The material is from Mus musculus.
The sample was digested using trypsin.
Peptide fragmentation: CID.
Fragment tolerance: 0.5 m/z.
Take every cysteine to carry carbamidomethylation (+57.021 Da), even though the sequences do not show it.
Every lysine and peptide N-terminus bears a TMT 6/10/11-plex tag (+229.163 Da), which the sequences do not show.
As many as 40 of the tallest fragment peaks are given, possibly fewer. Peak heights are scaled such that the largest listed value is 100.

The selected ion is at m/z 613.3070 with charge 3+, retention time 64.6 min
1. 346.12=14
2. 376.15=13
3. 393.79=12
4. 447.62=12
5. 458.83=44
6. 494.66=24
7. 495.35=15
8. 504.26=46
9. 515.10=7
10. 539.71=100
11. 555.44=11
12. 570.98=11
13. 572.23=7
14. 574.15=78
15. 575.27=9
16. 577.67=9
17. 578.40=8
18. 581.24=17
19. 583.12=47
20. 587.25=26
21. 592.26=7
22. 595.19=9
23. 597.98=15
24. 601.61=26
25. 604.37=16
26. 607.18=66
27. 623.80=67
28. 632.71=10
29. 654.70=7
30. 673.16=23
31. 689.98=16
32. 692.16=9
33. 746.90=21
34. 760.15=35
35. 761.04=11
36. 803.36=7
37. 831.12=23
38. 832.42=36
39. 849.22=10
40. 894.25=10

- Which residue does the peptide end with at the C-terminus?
  R (arginine).

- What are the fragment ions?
  y3 at 346.12, y4 at 458.83, b7^2 at 504.26, b8^2 at 539.71, y11-H2O^2 at 572.23, y5 at 574.15, y5 13C at 575.27, y11^2 at 581.24, b9^2 at 583.12, p-H2O^3 at 607.18, b10-H2O^2 at 623.80, b10^2 at 632.71, y6 at 673.16, b12^2 at 746.90, y7 at 760.15, y7 13C at 761.04, y8 at 831.12, b14^2 at 832.42, b6 at 894.25

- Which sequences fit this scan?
  DGFQGCLASVDLNGR (99%)